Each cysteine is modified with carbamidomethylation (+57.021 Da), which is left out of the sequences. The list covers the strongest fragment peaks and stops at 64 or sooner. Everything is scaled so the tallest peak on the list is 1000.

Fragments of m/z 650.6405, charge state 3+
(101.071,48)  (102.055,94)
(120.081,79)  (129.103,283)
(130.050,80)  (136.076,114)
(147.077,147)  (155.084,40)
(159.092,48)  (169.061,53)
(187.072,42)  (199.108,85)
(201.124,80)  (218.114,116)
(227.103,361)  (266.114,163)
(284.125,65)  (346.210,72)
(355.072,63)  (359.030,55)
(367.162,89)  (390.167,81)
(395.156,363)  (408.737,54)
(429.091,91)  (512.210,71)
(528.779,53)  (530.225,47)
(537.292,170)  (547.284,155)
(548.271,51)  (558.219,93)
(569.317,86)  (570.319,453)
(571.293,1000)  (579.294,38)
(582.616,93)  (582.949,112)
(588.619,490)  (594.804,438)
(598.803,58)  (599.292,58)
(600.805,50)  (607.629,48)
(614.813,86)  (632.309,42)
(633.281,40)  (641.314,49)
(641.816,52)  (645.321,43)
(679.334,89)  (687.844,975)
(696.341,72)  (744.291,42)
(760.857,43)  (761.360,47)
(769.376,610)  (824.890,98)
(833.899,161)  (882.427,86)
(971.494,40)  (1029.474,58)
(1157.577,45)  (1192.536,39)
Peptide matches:
  EGPEYWDQETRNVKAQ (firm)
Chemical formula: C84H124N24O30; Theoretical neutral mass: 1948.8915 Da; Mass error: +4.2 ppm; Share of listed intensity explained: 60%; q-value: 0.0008; Organism: Homo sapiens; Stretches of unproven order: Q8-E9, T10-V13
Ions assigned: {"immonium Q": 101.071, "a1": 102.055, "y1-NH3": 130.050, "immonium Y": 136.076, "y1": 147.077, "immonium W": 159.092, "b2-H2O": 169.061, "b2": 187.072, "internal PE-CO": 199.108, "y2": 218.114, "internal PE": 227.103, "b3-H2O": 266.114, "b3": 284.125, "y3": 346.210, "internal PEY": 390.167, "b4-H2O": 395.156, "y7++": 408.737, "y9-NH3++": 528.779, "y9++": 537.292, "b5-H2O": 558.219, "y14+++": 588.619, "y10++": 594.804, "y15+++": 607.629, "y11-NH3++": 679.334, "y11++": 687.844, "y12-NH3++": 760.857, "y12-NH3++ isotope": 761.360, "y12++": 769.376, "y13-H2O++": 824.890, "y13++": 833.899, "y14++": 882.427}

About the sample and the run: The sample originates from Homo sapiens. No protease was added before measurement. Tandem mass spectra were obtained on Orbitrap Exploris 480.